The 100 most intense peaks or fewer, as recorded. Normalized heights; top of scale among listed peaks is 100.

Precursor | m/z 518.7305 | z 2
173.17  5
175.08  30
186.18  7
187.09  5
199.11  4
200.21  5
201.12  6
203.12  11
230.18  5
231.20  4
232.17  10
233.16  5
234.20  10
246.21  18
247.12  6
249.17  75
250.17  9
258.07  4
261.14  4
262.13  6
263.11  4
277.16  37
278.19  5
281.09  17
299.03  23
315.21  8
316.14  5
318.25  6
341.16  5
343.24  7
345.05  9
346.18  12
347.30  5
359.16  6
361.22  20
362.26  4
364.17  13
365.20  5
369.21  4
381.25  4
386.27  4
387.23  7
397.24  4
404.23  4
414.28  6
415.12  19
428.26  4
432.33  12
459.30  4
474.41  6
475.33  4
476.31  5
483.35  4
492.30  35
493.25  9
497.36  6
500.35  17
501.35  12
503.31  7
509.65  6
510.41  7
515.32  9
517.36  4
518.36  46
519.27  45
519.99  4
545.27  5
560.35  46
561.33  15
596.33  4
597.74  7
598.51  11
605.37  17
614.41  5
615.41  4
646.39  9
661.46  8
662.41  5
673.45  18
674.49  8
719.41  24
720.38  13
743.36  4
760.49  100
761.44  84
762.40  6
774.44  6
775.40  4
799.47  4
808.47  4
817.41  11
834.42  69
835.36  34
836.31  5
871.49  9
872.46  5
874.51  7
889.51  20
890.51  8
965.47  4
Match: AMDNLMEGR 99%
Modified residues: none
Calculated monoisotopic mass: 1035.4478 Da
Precursor error: -1.3 ppm
Bond coverage: 7 of 8
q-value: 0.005
Measured neutral mass: 1035.446 Da
Stretches of unproven order: G8-R9
Fragment assignments:
y2: 232.17
y3: 361.22
y4: 492.30
y5: 605.37
y6: 719.41
y7: 834.42
y8: 965.47
b2: 203.12
b3: 318.25
b4: 432.33
b5: 545.27
y3-H2O: 343.24
y7-NH3: 817.41
b4-H2O: 414.28
b4-NH3: 415.12
a4: 404.23
y1 or a2: 175.08
y3 isotope: 362.26
y4 isotope: 493.25
y6 isotope: 720.38
y7 isotope: 835.36

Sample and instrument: Experimental condition: organism: enrichment culture (Acetobacterium wieringae and Comamonas sp.); material: cells; medium: H2/bicarbonate minimal medium; treatment: no isoprene; time: 10 days. For digestion, trypsin was used. How were the spectra acquired? On Orbitrap Fusion Lumos, using HCD. Fragment m/z values are accurate only to about 0.5.